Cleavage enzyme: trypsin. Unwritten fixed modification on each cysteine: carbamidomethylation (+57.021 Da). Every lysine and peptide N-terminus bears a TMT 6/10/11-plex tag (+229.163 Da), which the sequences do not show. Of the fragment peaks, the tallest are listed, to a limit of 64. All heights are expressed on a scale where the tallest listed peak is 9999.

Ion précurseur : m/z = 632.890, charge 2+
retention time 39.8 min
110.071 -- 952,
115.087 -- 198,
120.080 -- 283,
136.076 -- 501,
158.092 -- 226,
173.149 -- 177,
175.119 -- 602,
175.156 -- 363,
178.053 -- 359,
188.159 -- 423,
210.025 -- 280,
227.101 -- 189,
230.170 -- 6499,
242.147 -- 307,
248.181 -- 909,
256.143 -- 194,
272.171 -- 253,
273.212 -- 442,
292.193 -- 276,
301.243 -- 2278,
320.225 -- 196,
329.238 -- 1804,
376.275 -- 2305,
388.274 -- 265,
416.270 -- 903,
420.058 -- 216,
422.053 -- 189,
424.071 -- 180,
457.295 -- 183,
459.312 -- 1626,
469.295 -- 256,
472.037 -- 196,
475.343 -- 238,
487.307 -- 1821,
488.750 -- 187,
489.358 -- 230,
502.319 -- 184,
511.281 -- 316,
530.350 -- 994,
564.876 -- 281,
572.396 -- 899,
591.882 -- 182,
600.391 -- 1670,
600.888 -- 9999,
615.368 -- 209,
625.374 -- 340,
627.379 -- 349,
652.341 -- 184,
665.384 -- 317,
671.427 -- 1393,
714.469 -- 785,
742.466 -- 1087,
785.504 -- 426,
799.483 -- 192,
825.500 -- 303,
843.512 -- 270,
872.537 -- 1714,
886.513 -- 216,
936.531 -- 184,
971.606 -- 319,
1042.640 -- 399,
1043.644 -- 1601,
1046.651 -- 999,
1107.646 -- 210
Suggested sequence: VSAIAAM(+15.99)K, 99%
PTMs: oxidation on M7
Calculated mass: 1263.7626 Da
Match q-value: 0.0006
Peaks accounted for: cleaved tag (230.170); a1 (301.243); b1 (329.238); y1 (376.275); a2 (388.274); b2 (416.270); a3 (459.312); b3-H2O (469.295); b3 (487.307); y3-CH4SO (530.350); a4 (572.396); b4 (600.391); precursor-CH4SO++ (600.888); y4 (665.384); b5 (671.427); a6 (714.469); b6 (742.466); y6-CH4SO (785.504); b7-CH4SO (825.500); y7-CH4SO (872.537); y7 (936.531)